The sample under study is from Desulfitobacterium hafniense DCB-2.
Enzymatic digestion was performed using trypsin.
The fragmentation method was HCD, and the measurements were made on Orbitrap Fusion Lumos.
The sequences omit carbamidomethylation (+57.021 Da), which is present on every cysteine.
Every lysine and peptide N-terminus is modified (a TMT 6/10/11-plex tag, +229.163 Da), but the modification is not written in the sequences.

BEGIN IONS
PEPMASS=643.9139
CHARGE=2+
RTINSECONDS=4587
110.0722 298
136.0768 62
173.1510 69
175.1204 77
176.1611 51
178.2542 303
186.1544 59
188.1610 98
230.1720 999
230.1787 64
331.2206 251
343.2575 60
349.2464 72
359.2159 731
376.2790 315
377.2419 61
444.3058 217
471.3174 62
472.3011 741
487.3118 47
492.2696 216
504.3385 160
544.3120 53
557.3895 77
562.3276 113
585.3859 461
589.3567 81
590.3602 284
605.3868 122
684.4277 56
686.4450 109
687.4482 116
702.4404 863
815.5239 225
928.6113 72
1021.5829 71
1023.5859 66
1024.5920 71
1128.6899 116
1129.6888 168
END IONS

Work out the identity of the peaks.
{"230.17": "intact tag", "702.44": "y4+", "472.30": "b2+", "359.22": "b1+", "585.39": "b3+", "376.28": "y1+", "331.22": "a1+", "815.52": "y5+", "444.31": "a2+", "504.34": "y2+", "605.39": "y3+", "557.39": "a3+", "928.61": "y6+", "684.43": "y4-H2O+", "487.31": "y2-NH3+"}

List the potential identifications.
EILPTQK
ID confidence: 0.99
Competing matches: none close

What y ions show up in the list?
y1, y2, y3, y4, y5 and y6.

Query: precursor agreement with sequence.
The calculated m/z equals 643.9078; accordingly, the error equals +9.4 ppm.

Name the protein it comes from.
Succinate--CoA ligase (ADP-forming) (Dhaf_3089, B8G051), residues 347 to 353.

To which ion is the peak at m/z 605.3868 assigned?
Assignment for m/z 605.3868: y3+, i.e. the last 3 residues (TQK), charge 1+.